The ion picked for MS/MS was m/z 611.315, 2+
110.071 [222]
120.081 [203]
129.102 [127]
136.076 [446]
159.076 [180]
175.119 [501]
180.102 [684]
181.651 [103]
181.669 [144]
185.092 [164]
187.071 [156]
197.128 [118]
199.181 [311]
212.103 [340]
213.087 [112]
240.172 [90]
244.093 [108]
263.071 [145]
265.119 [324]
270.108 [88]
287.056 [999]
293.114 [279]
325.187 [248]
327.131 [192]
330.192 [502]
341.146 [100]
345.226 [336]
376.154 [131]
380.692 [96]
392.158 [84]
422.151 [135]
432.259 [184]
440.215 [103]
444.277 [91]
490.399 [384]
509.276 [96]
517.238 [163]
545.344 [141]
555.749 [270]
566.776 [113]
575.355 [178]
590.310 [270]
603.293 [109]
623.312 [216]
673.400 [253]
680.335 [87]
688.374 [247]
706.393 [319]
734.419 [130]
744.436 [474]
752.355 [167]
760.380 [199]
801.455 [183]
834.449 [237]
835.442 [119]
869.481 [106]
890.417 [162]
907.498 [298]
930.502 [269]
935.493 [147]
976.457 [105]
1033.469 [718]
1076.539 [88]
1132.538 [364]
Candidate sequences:
#1 ADQYAQLSGLR 0.99
Mods: none | Molecular formula: C52H84N16O18 | Backbone bonds with an ion: 8 of 10 | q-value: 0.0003 | Protein: Probable conserved lipoprotein LpqG (lpqG, I6X7X3) | Location: 181-191 | Species: Mycobacterium tuberculosis | Measured neutral mass: 1220.615 Da
Assigned peaks:
  136.076 imm(Y)
  159.076 a2
  175.119 y1
  187.071 b2
  345.226 y3
  432.259 y4
  509.276 y9-H2O^2
  545.344 y5
  673.400 y6
  744.436 y7
  907.498 y8

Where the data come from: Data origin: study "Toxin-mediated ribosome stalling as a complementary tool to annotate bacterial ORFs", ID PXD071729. The sample was prepared from Mycobacterium tuberculosis H37Rv. The protein sample was treated with trypsin for digestion. Acquired on Orbitrap Eclipse.